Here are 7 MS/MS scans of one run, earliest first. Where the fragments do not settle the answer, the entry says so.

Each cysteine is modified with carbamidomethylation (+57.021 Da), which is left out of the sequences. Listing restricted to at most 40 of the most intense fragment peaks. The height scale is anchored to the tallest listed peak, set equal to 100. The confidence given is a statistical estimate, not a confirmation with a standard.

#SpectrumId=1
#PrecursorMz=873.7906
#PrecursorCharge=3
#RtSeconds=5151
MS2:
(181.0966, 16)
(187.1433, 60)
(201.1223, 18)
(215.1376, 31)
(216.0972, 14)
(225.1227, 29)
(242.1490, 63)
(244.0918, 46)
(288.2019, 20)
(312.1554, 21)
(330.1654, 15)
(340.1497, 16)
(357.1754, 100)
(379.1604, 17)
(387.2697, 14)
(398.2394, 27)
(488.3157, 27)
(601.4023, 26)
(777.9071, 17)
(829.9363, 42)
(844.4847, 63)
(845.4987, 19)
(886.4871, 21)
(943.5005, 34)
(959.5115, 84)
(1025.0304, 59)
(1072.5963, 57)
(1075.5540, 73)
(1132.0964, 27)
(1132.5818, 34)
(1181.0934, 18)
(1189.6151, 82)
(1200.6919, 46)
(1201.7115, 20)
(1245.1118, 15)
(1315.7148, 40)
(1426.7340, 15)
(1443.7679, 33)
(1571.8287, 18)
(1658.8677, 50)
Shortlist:
- IQDLTYNLSQQDKIDNELTVIR [99%]
Peak assignments: 288.2019 = y2 +IR, 387.2697 = y3 +V, 488.3157 = y4 +T, 601.4023 = y5 +L, 844.4847 = y7 +NE, 959.5115 = y8 +D, 1072.5963 = y9 +I, 1200.6919 = y10 +K, 1315.7148 = y11 +D, 1443.7679 = y12 +Q, 1571.8287 = y13 +Q, 1658.8677 = y14 +S, 829.9363 = y14(2+), 943.5005 = y16(2+) +NL, 1025.0304 = y17(2+) +Y, 1075.5540 = y18(2+) +T, 1132.0964 = y19(2+) +L, 1189.6151 = y20(2+) +D, 242.1490 = b2 +IQ, 357.1754 = b3 +D, 777.9071 = y13-NH3(2+), 1181.0934 = y20-NH3(2+), 225.1227 = b2-NH3, 340.1497 = b3-NH3, 187.1433 = int. LT-CO, 201.1223 = int. LS, 215.1376 = int. LT, 216.0972 = int. SQ, 244.0918 = int. QD, 312.1554 = int. DLT-H2O, 330.1654 = int. DLT, 379.1604 = int. TYN

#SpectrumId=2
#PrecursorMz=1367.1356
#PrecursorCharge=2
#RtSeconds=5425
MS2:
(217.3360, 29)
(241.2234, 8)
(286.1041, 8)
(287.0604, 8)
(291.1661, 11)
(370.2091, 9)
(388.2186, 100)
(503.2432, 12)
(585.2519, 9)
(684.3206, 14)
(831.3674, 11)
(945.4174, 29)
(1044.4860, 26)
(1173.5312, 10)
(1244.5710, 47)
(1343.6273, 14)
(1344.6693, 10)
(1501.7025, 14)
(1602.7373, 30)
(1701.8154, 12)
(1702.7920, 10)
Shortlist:
- ALDDTSVNSEVTGTVAEVNNDVDPSGK [90%]
Peak assignments: 291.1661 = y3 +SGK, 388.2186 = y4 +P, 503.2432 = y5 +D, 831.3674 = y8 +NDV, 945.4174 = y9 +N, 1044.4860 = y10 +V, 1173.5312 = y11 +E, 1244.5710 = y12 +A, 1343.6273 = y13 +V, 1501.7025 = y15 +GT, 1602.7373 = y16 +T, 1701.8154 = y17 +V, 370.2091 = y4-H2O, 585.2519 = b6-H2O, 684.3206 = b7-H2O

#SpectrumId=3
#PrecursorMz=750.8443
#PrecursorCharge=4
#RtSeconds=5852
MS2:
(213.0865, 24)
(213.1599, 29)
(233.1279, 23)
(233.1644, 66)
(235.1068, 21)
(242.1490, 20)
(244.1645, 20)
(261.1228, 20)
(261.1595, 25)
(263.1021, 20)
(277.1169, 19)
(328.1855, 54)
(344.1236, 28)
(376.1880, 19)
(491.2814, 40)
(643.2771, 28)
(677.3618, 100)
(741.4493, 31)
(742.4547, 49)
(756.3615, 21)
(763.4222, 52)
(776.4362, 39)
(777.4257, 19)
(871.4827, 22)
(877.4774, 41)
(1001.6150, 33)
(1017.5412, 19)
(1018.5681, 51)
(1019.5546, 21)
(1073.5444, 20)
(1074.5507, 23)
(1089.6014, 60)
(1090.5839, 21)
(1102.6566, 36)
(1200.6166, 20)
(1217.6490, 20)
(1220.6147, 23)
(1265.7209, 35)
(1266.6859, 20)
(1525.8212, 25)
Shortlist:
- LGEPDVLSQSM[+15.9949]SSDKEEM[+15.9949]QTVWSSGIK [60%]
- something unlisted [40%]
Peak assignments: 491.2814 = y5, 677.3618 = y6 +W, 776.4362 = y7 +V, 877.4774 = y8 +T

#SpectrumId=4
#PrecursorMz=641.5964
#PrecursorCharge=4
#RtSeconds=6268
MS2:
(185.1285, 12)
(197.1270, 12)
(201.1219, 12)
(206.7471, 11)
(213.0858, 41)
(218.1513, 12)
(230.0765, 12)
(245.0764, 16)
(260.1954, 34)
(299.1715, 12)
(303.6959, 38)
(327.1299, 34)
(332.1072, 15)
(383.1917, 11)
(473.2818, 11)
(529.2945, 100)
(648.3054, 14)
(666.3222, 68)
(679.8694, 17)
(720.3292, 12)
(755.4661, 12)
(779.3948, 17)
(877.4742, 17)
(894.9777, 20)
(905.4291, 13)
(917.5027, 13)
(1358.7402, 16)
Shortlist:
- LASEDVPVPYSHVLETAILPDVAK [60%]
- something unlisted [40%]
Peak assignments: 218.1513 = y2 +AK, 529.2945 = y5 +PDV, 755.4661 = y7 +IL, 185.1285 = b2 +LA, 648.3054 = b12(2+), 201.1219 = y2-NH3, 917.5027 = y17-H2O(2+), 383.1917 = b4-H2O, 332.1072 = int. SED

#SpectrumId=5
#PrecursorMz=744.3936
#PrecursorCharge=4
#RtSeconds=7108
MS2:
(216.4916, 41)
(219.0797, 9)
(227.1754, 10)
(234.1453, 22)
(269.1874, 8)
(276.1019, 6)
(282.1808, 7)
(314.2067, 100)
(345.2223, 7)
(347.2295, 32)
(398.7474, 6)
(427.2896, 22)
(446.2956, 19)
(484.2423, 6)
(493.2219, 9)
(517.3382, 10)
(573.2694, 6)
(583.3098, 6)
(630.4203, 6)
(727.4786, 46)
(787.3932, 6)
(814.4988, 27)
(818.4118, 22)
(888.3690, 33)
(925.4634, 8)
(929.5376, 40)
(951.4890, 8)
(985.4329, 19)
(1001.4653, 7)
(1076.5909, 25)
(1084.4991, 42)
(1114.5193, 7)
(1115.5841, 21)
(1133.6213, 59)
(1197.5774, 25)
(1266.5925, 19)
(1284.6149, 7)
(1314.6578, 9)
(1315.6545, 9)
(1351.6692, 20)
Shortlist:
- TVILPMSEKGEEPVISMGFDSPLAVLSK [99%]
Peak assignments: 234.1453 = y2 +SK, 347.2295 = y3 +L, 446.2956 = y4 +V, 517.3382 = y5 +A, 630.4203 = y6 +L, 727.4786 = y7 +P, 814.4988 = y8 +S, 929.5376 = y9 +D, 1076.5909 = y10 +F, 1133.6213 = y11 +G, 1351.6692 = y13 +SM, 314.2067 = b3 +TVI, 427.2896 = b4 +L, 1314.6578 = b12, 398.7474 = y8-H2O(2+), 951.4890 = y18-NH3(2+), 219.0797 = int. MS, 227.1754 = int. IL, 276.1019 = int. SMG, 282.1808 = int. PLA, 573.2694 = int. PMSEK, 1315.6545 = b12 13C

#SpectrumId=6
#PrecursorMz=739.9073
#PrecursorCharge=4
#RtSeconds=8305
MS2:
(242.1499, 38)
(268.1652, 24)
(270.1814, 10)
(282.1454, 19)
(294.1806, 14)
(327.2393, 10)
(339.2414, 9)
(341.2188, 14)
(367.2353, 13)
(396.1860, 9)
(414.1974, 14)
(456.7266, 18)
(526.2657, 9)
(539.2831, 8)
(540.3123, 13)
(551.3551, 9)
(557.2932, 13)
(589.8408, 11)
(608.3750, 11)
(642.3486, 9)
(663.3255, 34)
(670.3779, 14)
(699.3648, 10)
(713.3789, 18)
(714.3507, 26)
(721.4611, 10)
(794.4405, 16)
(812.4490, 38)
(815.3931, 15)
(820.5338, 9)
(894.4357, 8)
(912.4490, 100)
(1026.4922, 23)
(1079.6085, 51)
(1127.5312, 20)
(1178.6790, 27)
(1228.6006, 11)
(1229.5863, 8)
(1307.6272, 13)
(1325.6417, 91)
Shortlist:
- VAGSIEIAAPLGVLAGIVPTTNPTSTTMFK [90%]
Peak assignments: 294.1806 = y2 +FK, 526.2657 = y4 +TM, 714.3507 = y6 +ST, 815.3931 = y7 +T, 912.4490 = y8 +P, 456.7266 = y8(2+), 1026.4922 = y9 +N, 1127.5312 = y10 +T, 1228.6006 = y11 +T, 1325.6417 = y12 +P, 663.3255 = y12(2+), 557.2932 = b6, 670.3779 = b7 +I, 812.4490 = b9 +AA, 1079.6085 = b12 +PLG, 1178.6790 = b13 +V, 894.4357 = y8-H2O, 1307.6272 = y12-H2O, 539.2831 = b6-H2O, 794.4405 = b9-H2O, 242.1499 = int. LAG, 268.1652 = int. PLG, 270.1814 = int. LGV, 341.2188 = int. GVLA, 367.2353 = int. PLGV, 414.1974 = int. PTTN, 551.3551 = int. PLGVLA

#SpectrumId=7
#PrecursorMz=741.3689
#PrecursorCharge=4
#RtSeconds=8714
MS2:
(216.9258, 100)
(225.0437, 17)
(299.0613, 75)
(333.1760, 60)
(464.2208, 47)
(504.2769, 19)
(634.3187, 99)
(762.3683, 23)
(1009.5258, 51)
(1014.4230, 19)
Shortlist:
- AASIYKFDLLTGMVGEFDELQGIMGEK [60%]
- something unlisted [40%]
Peak assignments: 333.1760 = y3 +GEK, 464.2208 = y4 +M, 634.3187 = y6 +GI, 762.3683 = y7 +Q, 1009.5258 = b9, 504.2769 = int. KFDL

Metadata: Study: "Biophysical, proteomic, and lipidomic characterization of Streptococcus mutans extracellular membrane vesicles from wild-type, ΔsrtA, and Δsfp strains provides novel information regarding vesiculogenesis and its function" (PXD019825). The sample derives from Streptococcus mutans serotype C. Proteolysis: trypsin. Mass spectrometer: Q Exactive HF.